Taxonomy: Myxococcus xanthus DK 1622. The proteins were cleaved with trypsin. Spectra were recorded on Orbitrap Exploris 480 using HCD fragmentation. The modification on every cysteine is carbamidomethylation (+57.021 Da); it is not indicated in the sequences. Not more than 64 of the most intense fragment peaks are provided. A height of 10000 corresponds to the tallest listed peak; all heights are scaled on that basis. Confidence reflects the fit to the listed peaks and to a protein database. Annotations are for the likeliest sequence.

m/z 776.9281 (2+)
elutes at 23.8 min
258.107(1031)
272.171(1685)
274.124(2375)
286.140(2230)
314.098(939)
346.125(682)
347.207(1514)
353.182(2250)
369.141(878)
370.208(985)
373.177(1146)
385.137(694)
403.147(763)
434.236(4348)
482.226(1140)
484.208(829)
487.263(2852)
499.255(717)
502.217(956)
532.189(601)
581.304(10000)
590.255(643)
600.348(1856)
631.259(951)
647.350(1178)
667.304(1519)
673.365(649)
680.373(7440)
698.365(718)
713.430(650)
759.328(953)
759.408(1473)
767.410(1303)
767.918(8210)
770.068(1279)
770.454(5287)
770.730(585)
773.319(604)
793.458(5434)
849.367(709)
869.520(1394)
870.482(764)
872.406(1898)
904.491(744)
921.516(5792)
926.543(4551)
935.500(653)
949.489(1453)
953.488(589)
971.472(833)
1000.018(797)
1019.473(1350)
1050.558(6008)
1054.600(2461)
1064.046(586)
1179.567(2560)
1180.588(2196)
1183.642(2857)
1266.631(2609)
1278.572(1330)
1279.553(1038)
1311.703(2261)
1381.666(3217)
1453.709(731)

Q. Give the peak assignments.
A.
272.171: y2+
353.182: b3-NH3+
370.208: b3+
482.226: b4-NH3+
487.263: y5+
499.255: b4+
600.348: y6+
647.350: y13-H2O++
667.304: b6-NH3+
713.430: y7+
767.918: precursor-H2O++
770.454: y8+
869.520: y9+
926.543: y10+
935.500: b9-H2O+
1054.600: y11+
1183.642: y12+
1311.703: y13+

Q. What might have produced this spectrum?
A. QLQEQGVGLLGGTPR
Confidence in the match: firm, 99%
Another precursor seems to contribute: VADSEEQLVFSTAR, 2+, precursor 776.39. Ions: b3+ 286.140, y3+ 347.207, y4+ 434.236, b5+ 502.217, y5+ 581.304, b6+ 631.259, y6+ 680.373, y7+ 793.458, y8+ 921.516, b9+ 971.472, y9+ 1050.558, y11+ 1266.631, y12+ 1381.666